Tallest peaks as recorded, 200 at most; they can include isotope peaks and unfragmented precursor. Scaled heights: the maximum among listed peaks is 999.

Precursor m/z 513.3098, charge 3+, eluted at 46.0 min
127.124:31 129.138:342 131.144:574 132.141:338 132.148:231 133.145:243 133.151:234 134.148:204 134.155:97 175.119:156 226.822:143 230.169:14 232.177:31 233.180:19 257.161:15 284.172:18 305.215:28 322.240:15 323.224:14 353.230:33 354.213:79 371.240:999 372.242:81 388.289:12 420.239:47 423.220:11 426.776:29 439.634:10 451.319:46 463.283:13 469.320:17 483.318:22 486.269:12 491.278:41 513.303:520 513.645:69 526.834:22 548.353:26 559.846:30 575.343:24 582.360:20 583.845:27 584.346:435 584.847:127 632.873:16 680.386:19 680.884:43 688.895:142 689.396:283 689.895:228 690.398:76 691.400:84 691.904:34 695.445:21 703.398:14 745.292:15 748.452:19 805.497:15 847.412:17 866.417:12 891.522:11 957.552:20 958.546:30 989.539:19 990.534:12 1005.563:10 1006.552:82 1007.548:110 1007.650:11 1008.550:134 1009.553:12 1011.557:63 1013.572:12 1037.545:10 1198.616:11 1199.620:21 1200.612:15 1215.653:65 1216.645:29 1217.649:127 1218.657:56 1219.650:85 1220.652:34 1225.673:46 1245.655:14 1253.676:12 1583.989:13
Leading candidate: [TMTpro]-DK[TMTpro]LSN[Deamidated]PVR - high
PTMs: a TMTpro tag on the N-terminus, a TMTpro tag on K2 and deamidation on N5 | Elemental formula: C55[13C]14H118N14[15N]4O20 | Monoisotopic mass: 1536.9121 Da | Precursor mass error: -2.9 ppm | Backbone bonds with an ion: 7 of 7 | Observed mass: 1536.908 Da
Peak labels: 127.124 tag reporter | 129.138 tag reporter | 131.144 tag reporter | 132.141 tag reporter | 132.148 tag reporter | 133.145 tag reporter | 133.151 tag reporter | 134.148 tag reporter | 134.155 tag reporter | 175.119 y(1) | 257.161 y(2)-NH3 | 305.215 tag ion | 353.230 y(3)-H2O | 354.213 y(3)-NH3 | 371.240 y(3) | 372.242 y(3) isotope | 420.239 b(1) | 426.776 b(2)(2+) | 483.318 b(3)(2+) | 486.269 y(4) | 526.834 b(4)(2+) | 559.846 y(7)(2+) | 575.343 b(5)-H2O(2+) | 584.346 b(5)(2+) | 584.847 b(5)(2+) isotope | 632.873 b(6)(2+) | 748.452 int(K[TMTpro]LSN[Deamidated])

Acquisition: Protein digestion was performed with trypsin. The spectra were recorded on Orbitrap Fusion Lumos.